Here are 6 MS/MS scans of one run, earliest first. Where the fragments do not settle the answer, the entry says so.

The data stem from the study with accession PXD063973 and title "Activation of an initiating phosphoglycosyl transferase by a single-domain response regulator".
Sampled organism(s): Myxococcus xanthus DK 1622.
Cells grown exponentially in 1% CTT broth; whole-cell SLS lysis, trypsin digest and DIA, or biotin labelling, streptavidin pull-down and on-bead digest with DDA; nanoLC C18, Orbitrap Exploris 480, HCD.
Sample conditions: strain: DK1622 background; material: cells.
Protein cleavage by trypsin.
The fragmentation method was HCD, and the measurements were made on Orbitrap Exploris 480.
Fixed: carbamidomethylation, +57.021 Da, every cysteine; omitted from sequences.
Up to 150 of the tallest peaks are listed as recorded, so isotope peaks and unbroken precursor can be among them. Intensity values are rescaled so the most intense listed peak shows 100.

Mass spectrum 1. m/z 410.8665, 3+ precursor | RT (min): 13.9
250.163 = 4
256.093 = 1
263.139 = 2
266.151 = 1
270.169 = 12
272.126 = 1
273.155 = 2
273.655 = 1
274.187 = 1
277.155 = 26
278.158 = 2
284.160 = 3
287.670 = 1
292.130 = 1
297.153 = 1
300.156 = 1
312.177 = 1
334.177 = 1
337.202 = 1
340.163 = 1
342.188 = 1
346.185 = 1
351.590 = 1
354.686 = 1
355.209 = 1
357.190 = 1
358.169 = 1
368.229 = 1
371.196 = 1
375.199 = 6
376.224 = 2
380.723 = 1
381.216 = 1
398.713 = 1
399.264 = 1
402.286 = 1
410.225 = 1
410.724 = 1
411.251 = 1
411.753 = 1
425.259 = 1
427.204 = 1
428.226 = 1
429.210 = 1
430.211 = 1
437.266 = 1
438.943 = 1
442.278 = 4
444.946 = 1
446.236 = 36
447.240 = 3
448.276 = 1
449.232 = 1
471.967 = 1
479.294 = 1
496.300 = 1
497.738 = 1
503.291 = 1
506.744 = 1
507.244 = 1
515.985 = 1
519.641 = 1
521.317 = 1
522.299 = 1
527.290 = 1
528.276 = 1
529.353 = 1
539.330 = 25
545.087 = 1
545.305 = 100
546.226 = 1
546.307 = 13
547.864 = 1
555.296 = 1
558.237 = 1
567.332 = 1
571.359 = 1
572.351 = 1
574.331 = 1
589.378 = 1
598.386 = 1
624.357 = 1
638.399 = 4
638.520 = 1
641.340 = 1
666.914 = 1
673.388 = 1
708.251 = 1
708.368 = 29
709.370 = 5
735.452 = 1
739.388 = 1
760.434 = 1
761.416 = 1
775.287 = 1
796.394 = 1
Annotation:
312.177: y2
425.259: y3
496.300: y4
567.332: y5
624.357: y6
739.388: y7
796.394: y8
398.713: y8^2
449.232: y9^2
506.744: y10^2
497.738: y10-18^2
507.244: y10^2 iso1
Best hit: AFDTGDGAALHR [0.60]
Looks chimeric with: SPVPPAVR, charge 2, m/z 411.74; its peaks: y2 274.187, b3 284.160, b4 381.216, y4 442.278, y5 539.330, y6 638.399, y7 735.452

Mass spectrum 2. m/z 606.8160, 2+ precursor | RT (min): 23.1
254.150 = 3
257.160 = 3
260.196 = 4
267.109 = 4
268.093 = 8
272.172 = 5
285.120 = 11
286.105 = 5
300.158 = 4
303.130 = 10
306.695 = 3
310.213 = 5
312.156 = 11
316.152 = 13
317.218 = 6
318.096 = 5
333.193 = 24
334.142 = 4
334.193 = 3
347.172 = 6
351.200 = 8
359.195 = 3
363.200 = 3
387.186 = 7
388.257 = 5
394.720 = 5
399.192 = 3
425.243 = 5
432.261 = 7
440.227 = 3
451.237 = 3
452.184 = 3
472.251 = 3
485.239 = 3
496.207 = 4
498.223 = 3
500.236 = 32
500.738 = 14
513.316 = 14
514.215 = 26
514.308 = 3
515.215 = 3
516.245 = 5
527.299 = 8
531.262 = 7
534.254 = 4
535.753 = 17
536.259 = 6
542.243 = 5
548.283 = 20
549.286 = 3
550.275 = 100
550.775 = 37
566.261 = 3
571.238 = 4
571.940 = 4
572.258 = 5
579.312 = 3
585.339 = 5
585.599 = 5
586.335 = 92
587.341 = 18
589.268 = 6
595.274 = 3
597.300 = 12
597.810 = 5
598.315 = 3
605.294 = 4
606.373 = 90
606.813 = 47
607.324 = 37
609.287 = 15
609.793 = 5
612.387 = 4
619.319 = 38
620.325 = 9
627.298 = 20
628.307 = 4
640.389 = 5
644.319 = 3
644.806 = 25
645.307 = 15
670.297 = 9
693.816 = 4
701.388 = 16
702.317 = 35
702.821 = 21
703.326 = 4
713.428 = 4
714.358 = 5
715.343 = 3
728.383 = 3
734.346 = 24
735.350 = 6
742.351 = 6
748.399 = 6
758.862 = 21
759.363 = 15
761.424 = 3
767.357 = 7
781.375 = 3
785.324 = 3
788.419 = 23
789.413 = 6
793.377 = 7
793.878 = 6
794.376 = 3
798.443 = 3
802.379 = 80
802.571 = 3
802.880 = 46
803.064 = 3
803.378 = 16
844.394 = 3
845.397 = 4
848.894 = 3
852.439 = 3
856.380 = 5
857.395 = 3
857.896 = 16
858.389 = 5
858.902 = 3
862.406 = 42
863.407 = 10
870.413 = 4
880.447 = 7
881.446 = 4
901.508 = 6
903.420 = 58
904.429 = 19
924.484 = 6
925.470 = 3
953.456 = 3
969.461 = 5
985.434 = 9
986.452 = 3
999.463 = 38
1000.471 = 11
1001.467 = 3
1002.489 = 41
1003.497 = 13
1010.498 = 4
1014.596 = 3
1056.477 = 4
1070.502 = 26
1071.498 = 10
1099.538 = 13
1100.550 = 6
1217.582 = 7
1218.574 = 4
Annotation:
333.193: y2
432.261: y3
586.335: y5
903.420: y8
1002.489: y9
1099.538: y10
550.275: y10^2
310.213: b3
425.243: b4
627.298: b6
781.375: b8
880.447: b9
472.251: y4-17
609.287: b6-18
597.810: p-18^2
606.813: p^2
254.150: internal PGV
312.156: internal PVD
318.096: internal DSD
440.227: internal PGVW
514.215: internal PVDSD
334.193: y2 iso1
515.215: internal PVDSD iso1
550.775: y10^2 iso1
587.341: y5 iso1
598.315: p-18^2 iso1
628.307: b6 iso1
881.446: b9 iso1
904.429: y8 iso1
1003.497: y9 iso1
1100.550: y10 iso1
Best hit: LPVDSDPGVWK [0.99]
Chemical formula: C56H85N13O17
Looks chimeric with: SQSLDAFAHQDAPFER, charge 3, m/z 606.95; its peaks: b3 303.130, y4 548.283, y5 619.319, y6 734.346, y7 862.406, y8 999.463, y9 1070.502

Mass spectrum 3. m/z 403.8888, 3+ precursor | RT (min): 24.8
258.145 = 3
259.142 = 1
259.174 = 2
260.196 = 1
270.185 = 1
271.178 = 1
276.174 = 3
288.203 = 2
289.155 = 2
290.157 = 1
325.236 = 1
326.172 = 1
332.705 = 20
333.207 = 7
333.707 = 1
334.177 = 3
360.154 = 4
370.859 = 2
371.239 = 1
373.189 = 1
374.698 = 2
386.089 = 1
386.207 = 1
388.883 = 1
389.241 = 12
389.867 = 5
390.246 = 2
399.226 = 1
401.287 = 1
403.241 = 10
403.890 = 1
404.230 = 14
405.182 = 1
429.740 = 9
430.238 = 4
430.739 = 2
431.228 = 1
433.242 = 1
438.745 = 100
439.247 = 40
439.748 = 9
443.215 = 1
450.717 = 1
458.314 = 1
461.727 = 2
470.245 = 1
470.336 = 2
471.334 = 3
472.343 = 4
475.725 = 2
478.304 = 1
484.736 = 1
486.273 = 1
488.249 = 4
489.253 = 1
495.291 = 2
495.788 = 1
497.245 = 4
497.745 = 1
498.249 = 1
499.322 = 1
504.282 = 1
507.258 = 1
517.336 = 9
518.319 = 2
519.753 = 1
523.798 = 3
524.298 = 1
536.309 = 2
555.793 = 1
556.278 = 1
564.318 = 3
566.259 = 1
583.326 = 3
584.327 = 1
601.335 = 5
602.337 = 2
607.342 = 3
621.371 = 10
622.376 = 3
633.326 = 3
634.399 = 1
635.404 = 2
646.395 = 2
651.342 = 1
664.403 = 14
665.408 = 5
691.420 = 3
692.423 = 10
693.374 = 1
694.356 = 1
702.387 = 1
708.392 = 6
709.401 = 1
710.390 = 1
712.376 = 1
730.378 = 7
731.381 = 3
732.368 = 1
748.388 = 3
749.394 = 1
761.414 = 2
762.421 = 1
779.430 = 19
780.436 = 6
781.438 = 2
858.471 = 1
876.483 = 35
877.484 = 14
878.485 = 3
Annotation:
389.241: y3
517.336: y4
259.174: y4^2
664.403: y5
332.705: y5^2
779.430: y6
876.483: y7
438.745: y7^2
495.291: y8^2
523.798: y9^2
334.177: b3
431.228: b4
258.145: y2-18
499.322: y4-18
646.395: y5-18
761.414: y6-18
858.471: y7-18
429.740: y7-18^2
403.890: p^3
326.172: internal IPD
360.154: internal PDF
488.249: internal PDFK
504.282: internal DFKL
601.335: internal PDFKL
730.378: internal PDFKLE
333.207: y5^2 iso1
333.707: y5^2 iso2
390.246: y3 iso1
430.238: y7-18^2 iso1
430.739: y7-18^2 iso2
439.247: y7^2 iso1
439.748: y7^2 iso2
489.253: internal PDFK iso1
495.788: y8^2 iso1
524.298: y9^2 iso1
602.337: internal PDFKL iso1
665.408: y5 iso1
731.381: internal PDFKLE iso1
762.421: y6-18 iso1
780.436: y6 iso1
781.438: y6 iso2
877.484: y7 iso1
878.485: y7 iso2
Best hit: YGIPDFKLEK [0.99]
Chemical formula: C58H88N12O16

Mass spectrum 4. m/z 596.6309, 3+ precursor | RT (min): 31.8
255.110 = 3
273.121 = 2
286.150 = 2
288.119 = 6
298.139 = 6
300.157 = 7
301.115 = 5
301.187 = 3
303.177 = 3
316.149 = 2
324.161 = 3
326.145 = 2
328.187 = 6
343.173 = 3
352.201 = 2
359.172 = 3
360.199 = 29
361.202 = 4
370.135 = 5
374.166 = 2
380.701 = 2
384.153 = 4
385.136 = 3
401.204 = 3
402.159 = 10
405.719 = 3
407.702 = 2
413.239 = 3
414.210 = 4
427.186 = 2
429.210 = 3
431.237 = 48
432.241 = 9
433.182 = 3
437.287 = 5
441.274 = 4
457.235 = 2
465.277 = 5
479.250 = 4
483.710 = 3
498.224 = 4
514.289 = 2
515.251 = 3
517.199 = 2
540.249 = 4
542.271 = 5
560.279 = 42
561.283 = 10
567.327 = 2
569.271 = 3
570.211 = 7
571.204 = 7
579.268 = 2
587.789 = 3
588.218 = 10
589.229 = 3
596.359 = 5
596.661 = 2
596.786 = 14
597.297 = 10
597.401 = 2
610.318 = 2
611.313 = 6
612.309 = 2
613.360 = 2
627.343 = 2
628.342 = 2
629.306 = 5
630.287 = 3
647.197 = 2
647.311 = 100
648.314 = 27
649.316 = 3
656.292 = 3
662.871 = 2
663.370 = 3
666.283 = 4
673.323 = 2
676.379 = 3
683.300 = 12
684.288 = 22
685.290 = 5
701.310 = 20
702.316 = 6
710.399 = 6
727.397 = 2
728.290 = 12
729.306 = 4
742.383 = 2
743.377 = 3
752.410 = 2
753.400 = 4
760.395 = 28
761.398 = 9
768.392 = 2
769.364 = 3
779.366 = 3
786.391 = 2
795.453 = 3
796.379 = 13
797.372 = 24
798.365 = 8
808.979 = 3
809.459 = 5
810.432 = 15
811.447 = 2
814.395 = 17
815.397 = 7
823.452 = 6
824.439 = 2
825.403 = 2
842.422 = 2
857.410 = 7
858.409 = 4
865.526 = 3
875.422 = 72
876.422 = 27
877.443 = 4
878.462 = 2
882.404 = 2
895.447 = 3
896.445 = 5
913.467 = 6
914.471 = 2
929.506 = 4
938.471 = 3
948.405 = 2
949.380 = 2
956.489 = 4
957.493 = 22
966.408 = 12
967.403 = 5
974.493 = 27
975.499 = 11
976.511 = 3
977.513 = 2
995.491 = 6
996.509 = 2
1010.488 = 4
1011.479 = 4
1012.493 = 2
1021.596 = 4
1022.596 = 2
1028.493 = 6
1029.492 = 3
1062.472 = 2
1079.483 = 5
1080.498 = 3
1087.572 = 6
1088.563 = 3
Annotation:
303.177: y2
360.199: y3
431.237: y4
560.279: y5
647.311: y6
324.161: y6^2
760.395: y7
380.701: y7^2
875.422: y8
974.493: y9
1087.572: y10
301.115: b3
402.159: b4
701.310: b7
814.395: b8
913.467: b9
1028.493: b10
286.150: y2-17
343.173: y3-17
414.210: y4-17
542.271: y5-18
629.306: y6-18
630.287: y6-17
742.383: y7-18
857.410: y8-18
429.210: y8-18^2
956.489: y9-18
384.153: b4-18
385.136: b4-17
570.211: b6-18
571.204: b6-17
683.300: b7-18
684.288: b7-17
796.379: b8-18
797.372: b8-17
895.447: b9-18
896.445: b9-17
1010.488: b10-18
273.121: a3
374.166: a4
288.119: internal TGE
298.139: internal DLS-18
300.157: internal GEL
316.149: internal DLS
328.187: internal LVD
401.204: internal TGEL
413.239: internal GELL
441.274: internal LLVD
361.202: y3 iso1
432.241: y4 iso1
561.283: y5 iso1
648.314: y6 iso1
649.316: y6 iso2
685.290: b7-17 iso1
702.316: b7 iso1
761.398: y7 iso1
815.397: b8 iso1
858.409: y8-18 iso1
876.422: y8 iso1
914.471: b9 iso1
975.499: y9 iso1
976.511: y9 iso2
977.513: y9 iso3
1029.492: b10 iso1
Best hit: DANTGELLVDLSEAGQR [0.99]
Chemical formula: C73H122N22O30
Looks chimeric with: ERLPAWGFMS, charge 2, m/z 597.29; its peaks: b5 567.327, b6 753.400, b7 810.432, b8 957.493

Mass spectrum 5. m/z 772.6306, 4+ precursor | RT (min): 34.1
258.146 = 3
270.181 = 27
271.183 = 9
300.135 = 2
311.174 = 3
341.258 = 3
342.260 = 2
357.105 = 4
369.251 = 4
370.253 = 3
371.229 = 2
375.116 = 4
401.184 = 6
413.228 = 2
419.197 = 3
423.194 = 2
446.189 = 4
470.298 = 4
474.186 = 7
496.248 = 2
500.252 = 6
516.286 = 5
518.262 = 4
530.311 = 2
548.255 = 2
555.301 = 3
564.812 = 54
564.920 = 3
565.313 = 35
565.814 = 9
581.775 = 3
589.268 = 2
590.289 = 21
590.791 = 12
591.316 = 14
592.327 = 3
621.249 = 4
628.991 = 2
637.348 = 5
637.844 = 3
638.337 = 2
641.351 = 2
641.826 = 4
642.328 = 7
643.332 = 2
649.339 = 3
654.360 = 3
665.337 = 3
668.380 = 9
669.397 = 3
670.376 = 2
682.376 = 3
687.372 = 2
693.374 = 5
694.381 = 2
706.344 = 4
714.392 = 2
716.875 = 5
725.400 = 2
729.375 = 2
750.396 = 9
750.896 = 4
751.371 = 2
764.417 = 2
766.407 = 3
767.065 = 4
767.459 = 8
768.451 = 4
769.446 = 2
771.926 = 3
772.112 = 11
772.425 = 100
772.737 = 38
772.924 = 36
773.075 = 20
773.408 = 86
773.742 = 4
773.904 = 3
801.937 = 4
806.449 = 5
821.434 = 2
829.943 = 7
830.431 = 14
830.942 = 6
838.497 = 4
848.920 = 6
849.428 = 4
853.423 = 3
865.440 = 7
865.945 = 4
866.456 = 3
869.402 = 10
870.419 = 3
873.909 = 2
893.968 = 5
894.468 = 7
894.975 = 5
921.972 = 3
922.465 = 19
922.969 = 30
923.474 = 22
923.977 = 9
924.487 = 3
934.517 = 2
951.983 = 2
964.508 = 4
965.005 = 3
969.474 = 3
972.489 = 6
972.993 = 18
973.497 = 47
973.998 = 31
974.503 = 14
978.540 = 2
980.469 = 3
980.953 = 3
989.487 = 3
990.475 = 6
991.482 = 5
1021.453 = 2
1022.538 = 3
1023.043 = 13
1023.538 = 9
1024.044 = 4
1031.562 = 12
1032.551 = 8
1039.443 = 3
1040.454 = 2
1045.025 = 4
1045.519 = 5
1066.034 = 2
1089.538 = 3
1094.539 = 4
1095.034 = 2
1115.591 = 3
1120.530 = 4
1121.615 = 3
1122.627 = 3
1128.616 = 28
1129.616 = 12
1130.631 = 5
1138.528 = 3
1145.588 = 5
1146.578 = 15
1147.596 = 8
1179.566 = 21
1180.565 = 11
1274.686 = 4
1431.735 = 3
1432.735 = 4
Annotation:
530.311: y4
693.374: y5
806.449: y6
934.517: y7
1031.562: y8
516.286: y8^2
1128.616: y9
564.812: y9^2
873.909: y14^2
413.228: b4
668.380: b7
767.459: b8
838.497: b9
978.540: b11-18
270.181: internal VVA
311.174: internal NVP
271.183: internal VVA iso1
565.313: y9^2 iso1
565.814: y9^2 iso2
694.381: y5 iso1
1129.616: y9 iso1
Best hit: LPAMVGVVAGTCQGCNMNVPPQLYNQLR [0.90]
Chemical formula: C131H215N39O39S4
Looks chimeric with: DDSGVFPGYTVPNVYDPM(+15.99)ISK, charge 3, m/z 773.02; its peaks: b4 375.116, b5 474.186, y5 591.316, b6 621.249, y6 706.344, b10 1039.443, y10 1179.566

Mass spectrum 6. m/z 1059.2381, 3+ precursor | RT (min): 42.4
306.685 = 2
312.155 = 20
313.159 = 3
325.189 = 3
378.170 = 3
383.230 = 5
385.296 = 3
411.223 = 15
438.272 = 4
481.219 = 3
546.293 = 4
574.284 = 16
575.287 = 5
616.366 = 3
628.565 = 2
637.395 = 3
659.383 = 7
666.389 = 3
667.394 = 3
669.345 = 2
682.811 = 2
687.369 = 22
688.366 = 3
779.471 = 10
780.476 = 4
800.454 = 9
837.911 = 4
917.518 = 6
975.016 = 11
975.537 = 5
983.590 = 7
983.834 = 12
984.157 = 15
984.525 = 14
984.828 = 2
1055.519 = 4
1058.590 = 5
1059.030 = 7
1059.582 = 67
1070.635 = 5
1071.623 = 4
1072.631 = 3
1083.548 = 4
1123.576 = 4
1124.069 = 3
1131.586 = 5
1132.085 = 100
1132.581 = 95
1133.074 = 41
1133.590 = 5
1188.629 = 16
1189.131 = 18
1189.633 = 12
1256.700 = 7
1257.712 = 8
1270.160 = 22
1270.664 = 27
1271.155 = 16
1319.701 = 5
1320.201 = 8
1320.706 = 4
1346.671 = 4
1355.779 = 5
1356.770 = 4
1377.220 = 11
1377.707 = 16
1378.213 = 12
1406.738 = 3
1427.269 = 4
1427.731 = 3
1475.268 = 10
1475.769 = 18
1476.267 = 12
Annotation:
616.366: y5
917.518: y8
975.016: y17^2
1083.548: y19^2
1132.085: y20^2
1188.629: y21^2
1270.160: y22^2
1319.701: y23^2
1377.220: y24^2
1475.268: y26^2
637.395: b6
800.454: b7
1123.576: y20-17^2
312.155: internal PVD
411.223: internal PVDV
687.369: internal PVDVYI
313.159: internal PVD iso1
688.366: internal PVDVYI iso1
1124.069: y20-17^2 iso1
1132.581: y20^2 iso1
1133.074: y20^2 iso2
1189.131: y21^2 iso1
1189.633: y21^2 iso2
1270.664: y22^2 iso1
1320.201: y23^2 iso1
1320.706: y23^2 iso2
1475.769: y26^2 iso1
1476.267: y26^2 iso2
Best hit: IIPVDVYIPGCPPRPEQVLDGLMLLQDK [0.90]
Chemical formula: C144H235N35O41S2